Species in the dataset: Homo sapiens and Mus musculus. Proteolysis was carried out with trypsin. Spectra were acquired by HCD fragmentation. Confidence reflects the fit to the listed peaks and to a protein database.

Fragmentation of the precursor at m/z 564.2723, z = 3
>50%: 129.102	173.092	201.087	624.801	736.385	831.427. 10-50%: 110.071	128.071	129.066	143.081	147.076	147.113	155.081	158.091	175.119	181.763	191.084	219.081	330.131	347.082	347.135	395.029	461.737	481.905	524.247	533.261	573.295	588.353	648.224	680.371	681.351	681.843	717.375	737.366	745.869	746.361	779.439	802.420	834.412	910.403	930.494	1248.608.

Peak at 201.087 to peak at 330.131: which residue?
The spacing of 129.044 matches glutamate (E), whose residue mass is 129.043.

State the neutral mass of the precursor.
1689.795 Da, calculated as (m/z − 1.00728) × 3.

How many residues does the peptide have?
15 residues long.

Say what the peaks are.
[(173.092, "a2"), (831.427, "y7"), (129.102, "y1-H2O"), (624.801, "y11^2"), (201.087, "b2"), (745.869, "y13^2"), (681.351, "y12^2"), (147.113, "y1"), (930.494, "y8"), (1248.608, "y11"), (737.366, "y13-NH3^2"), (573.295, "y10^2"), (330.131, "b3"), (717.375, "y6"), (588.353, "y5")]

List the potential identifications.
AEELCSQVNEGVREK
ID confidence: very strong

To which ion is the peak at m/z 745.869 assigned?
m/z 745.869 represents y13^2, namely the last 13 residues (ELCSQVNEGVREK), charge 2+.

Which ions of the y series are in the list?
y1, y5, y6, y7, y8, y10, y11, y12 and y13.

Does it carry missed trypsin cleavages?
The number of missed sites is 1: after R13.